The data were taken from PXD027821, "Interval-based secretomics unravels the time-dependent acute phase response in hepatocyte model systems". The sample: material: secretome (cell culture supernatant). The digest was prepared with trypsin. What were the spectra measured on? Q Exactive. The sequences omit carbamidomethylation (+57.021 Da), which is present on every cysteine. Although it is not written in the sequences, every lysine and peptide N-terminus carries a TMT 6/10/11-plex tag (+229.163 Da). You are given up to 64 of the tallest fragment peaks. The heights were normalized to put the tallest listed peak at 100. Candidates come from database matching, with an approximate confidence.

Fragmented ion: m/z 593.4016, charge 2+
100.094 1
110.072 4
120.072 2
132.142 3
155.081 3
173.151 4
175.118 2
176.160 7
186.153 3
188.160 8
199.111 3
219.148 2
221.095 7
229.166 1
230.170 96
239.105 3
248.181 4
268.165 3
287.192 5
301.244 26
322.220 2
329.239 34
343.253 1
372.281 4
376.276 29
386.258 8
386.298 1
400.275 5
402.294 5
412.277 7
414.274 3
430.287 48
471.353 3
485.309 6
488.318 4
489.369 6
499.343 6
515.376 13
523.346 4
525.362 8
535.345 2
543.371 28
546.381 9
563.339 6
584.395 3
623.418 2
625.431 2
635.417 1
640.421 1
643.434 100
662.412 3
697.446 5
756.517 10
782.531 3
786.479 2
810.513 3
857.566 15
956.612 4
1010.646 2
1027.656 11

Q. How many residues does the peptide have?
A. It has 7 residues.

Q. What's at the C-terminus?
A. Lysine [K].

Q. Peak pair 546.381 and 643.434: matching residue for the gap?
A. Between the peaks lies a gap of 97.053, matching proline (P), for which the residue mass is 97.053.

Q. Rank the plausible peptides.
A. VTLPGLK
Estimated confidence: confident, 99%

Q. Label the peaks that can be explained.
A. 643.434 y4; 230.170 intact tag; 430.287 b2; 329.239 b1; 376.276 y1; 543.371 b3; 301.244 a1; 857.566 y6; 515.376 a3; 756.517 y5; 546.381 y3; 525.362 b3-H2O; 412.277 b2-H2O; 697.446 b5; 402.294 a2; 471.353 y2-H2O; 155.081 int. PG; 584.395 p-H2O++; 268.165 int. LPG; 322.220 y4++; 640.421 b4

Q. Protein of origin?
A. Structural maintenance of chromosomes flexible hinge domain-containing protein 1 (SMCHD1, A6NHR9), residues 906 to 912.

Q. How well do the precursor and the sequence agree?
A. That is an error of -1.0 ppm, since the calculated m/z is 593.4022.

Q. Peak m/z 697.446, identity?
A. For m/z 697.446, the assignment is b5: the first 5 residues (VTLPG), charge 1+.

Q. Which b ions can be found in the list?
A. b1, b2, b3, b4 and b5.